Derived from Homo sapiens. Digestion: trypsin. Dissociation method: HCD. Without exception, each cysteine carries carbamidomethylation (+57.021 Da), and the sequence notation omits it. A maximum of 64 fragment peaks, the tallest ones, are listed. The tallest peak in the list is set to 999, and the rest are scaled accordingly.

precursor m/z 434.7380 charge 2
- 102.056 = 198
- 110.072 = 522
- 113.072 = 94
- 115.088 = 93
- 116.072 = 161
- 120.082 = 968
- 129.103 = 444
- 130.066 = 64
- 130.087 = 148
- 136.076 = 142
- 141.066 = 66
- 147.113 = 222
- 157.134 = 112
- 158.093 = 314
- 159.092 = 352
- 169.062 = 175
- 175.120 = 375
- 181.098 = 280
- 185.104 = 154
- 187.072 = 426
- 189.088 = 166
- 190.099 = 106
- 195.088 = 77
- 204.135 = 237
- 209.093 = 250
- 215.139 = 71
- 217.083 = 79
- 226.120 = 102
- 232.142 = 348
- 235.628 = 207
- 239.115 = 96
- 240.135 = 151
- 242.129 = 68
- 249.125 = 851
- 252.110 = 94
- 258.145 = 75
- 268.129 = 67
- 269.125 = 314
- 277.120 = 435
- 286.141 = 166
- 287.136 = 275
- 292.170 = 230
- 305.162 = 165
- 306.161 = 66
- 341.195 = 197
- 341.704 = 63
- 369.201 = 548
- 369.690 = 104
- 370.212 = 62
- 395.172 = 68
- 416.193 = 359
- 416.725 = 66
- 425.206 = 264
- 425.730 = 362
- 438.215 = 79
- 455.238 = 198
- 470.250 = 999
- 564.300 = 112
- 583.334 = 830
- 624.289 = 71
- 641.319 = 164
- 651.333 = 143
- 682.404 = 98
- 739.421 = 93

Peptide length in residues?
The peptide has 8 residues.

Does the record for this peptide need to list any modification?
Yes, it bears deamidation on Q1.

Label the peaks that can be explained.
y(4)	470.250
y(5)	583.334
y(3)	369.201
imm(H)	110.072
b(2)	187.072
y(1)	175.120
parent-H2O²⁺	425.730
y(2)	232.142
y(1)-NH3	158.093
y(5)²⁺	292.170
y(4)²⁺	235.628
a(1)	102.056
b(2)-H2O	169.062
b(3)	286.141
y(6)	682.404
TH internal	239.115
y(7)	739.421
HG internal	195.088
a(3)	258.145
LT internal	215.139
b(3)-H2O	268.129
y(6)²⁺	341.704
y(7)²⁺	370.212

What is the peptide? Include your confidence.
Q(deam)GVLTHGR (0.99)

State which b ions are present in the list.
b2 and b3.

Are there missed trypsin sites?
Missed sites: 0.

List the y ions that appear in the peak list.
y1, y2, y3, y4, y5, y6 and y7.

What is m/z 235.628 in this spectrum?
The peak at m/z 235.628 is the ion y(4)²⁺, which here means the last 4 residues (THGR), charge 2+.